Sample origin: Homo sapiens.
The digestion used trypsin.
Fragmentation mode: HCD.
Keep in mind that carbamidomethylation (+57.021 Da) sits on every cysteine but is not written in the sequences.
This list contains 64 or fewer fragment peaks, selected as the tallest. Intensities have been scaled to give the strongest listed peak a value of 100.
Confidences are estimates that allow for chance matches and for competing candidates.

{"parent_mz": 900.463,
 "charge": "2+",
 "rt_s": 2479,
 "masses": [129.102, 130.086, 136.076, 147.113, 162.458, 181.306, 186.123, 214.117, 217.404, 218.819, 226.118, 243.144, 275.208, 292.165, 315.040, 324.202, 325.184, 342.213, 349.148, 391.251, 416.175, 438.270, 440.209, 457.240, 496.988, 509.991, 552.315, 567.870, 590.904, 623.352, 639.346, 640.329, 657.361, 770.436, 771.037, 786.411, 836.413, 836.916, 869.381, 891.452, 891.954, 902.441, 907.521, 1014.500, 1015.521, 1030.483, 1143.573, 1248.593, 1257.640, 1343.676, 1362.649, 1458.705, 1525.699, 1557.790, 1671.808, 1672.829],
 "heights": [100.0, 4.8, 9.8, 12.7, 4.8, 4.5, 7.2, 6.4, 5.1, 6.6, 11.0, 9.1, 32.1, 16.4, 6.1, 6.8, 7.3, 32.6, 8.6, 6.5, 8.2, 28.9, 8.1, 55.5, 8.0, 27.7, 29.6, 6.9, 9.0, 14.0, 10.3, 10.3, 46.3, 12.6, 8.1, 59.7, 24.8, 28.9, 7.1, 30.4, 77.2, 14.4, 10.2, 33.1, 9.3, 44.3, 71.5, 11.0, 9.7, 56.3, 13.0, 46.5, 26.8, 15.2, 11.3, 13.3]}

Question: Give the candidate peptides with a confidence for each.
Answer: KNVDSILEDYANYKK - firm, 99%

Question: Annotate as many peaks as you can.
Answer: 147.113 y1; 275.208 y2; 438.270 y3; 552.315 y4; 623.352 y5; 786.411 y6; 1030.483 y8; 1143.573 y9; 1343.676 y11; 1458.705 y12; 1557.790 y13; 1671.808 y14; 836.413 y14++; 243.144 b2; 342.213 b3; 457.240 b4; 657.361 b6; 770.436 b7; 1014.500 b9; 1248.593 b11; 1362.649 b12; 1525.699 b13; 129.102 y1-H2O; 130.086 y1-NH3; 226.118 b2-NH3; 324.202 b3-H2O; 325.184 b3-NH3; 440.209 b4-NH3; 639.346 b6-H2O; 640.329 b6-NH3; 891.452 prec-H2O++; 891.954 prec-NH3++; 186.123 internal NV-CO; 214.117 internal NV; 292.165 internal YK; 349.148 internal YAN; 416.175 internal NVDS; 136.076 imm. Y; 836.916 y14++ isotope

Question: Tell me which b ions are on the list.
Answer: b2, b3, b4, b6, b7, b9, b11, b12 and b13.

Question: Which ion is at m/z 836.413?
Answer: Peak at m/z 836.413, assigned y14++: the last 14 residues (NVDSILEDYANYKK), charge 2+.

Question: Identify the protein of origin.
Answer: Mortality factor 4-like protein 1 (MORF4L1, Q9UBU8), residues 227 to 241.

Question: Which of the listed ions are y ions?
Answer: y1, y2, y3, y4, y5, y6, y8, y9, y11, y12, y13 and y14.